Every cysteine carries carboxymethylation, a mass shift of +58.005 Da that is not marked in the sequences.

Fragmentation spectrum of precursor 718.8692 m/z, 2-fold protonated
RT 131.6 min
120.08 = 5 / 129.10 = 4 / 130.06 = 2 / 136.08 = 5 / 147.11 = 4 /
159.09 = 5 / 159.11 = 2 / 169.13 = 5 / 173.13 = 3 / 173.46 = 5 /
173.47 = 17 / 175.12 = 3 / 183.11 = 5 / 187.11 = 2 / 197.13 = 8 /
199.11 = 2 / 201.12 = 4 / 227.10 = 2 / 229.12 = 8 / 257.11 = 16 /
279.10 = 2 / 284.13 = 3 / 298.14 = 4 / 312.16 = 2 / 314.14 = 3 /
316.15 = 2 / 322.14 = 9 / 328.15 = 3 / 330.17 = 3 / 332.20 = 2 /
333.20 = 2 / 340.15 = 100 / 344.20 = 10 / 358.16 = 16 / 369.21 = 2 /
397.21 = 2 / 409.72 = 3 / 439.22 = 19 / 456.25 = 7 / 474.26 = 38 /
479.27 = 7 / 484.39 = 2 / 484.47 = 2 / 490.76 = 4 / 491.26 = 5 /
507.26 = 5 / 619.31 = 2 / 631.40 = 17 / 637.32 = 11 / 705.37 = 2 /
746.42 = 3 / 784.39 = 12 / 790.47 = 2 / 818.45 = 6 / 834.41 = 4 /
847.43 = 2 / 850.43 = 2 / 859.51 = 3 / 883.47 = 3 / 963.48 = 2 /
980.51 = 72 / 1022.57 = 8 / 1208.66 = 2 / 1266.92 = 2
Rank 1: (fo)-EVTVPVFYPTEK (prob. 85%)
Chemical formula: C68H101N13O21
Monoisotopic mass: 1435.7235 Da
Explained intensity: 72%
Backbone bonds with an ion: 7 of 11
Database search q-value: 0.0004
Organism: Homo sapiens
Matched peaks: {"120.08": "imm(F)", "129.10": "y1-H2O", "136.08": "imm(Y)", "147.11": "y1", "169.13": "internal VP-CO", "173.13": "internal VT-CO", "183.11": "internal VT-H2O", "197.13": "internal VP", "199.11": "internal PT", "201.12": "internal VT", "229.12": "a2", "257.11": "b2", "328.15": "internal PTE", "330.17": "a3", "340.15": "b3-H2O", "344.20": "internal PVF", "358.16": "b3", "439.22": "b4-H2O", "456.25": "y4-H2O", "474.26": "y4", "490.76": "y8 2+", "507.26": "internal PVFY", "619.31": "y5-H2O", "637.32": "y5", "705.37": "internal PVFYPT", "784.39": "y6", "963.48": "b8", "980.51": "y8"}

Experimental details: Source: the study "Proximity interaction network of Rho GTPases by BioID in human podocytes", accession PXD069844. The sample material stems from Homo sapiens. Sample conditions: material: immortalized podocytes, streptavidin pulldown; treatment: BioID bait Rac1; genotype: nucleotide-free mutant. Cleaved with trypsin. Which instrument? Orbitrap Fusion.